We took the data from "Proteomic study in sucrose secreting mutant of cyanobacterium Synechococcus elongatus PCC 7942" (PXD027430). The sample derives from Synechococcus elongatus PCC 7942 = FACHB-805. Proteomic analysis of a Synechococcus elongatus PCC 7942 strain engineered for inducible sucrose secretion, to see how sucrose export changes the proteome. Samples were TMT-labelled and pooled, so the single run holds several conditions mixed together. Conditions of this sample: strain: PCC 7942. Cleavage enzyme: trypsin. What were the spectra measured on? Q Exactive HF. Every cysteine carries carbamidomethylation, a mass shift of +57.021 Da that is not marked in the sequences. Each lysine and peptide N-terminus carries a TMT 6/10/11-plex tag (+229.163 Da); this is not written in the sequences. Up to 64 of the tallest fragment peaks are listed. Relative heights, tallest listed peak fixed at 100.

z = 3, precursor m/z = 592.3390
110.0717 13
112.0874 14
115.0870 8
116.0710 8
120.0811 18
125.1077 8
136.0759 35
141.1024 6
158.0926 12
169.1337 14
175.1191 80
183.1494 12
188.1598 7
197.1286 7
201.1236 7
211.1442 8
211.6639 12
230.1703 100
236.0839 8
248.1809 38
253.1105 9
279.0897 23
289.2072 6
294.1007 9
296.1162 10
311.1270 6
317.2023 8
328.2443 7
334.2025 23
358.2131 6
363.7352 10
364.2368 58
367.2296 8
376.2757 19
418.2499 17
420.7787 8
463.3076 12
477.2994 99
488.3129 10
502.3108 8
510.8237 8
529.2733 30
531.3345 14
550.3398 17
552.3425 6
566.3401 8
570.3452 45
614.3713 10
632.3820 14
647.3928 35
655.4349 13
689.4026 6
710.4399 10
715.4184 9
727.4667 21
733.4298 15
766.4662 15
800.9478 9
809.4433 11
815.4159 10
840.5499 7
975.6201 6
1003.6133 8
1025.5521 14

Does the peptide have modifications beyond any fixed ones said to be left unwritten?
No.

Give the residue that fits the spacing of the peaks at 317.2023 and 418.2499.
Between the peaks lies a gap of 101.0476, matching threonine (T), for which the residue mass is 101.0477.

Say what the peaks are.
tag ion 230.1703
y1 175.1191
y5 529.2733
imm(F) 120.0811
b2 418.2499
b5 733.4298
b3 531.3345
imm(R-17) 112.0874
y9-17 1025.5521
b4 632.3820
y1-17 158.0926
y7-17 815.4159
b4-18 614.3713
b13^2+ 800.9478
b5-18 715.4184
b1 317.2023
a1 289.2072
internal PLF 358.2131

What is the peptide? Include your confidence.
STLTTPLFRPAADR (firm)

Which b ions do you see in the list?
b1, b2, b3, b4, b5 and b13.

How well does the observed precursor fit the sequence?
The theoretical m/z is 592.3386, which gives an error of +0.6 ppm.

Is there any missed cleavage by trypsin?
Missed cleavages: none.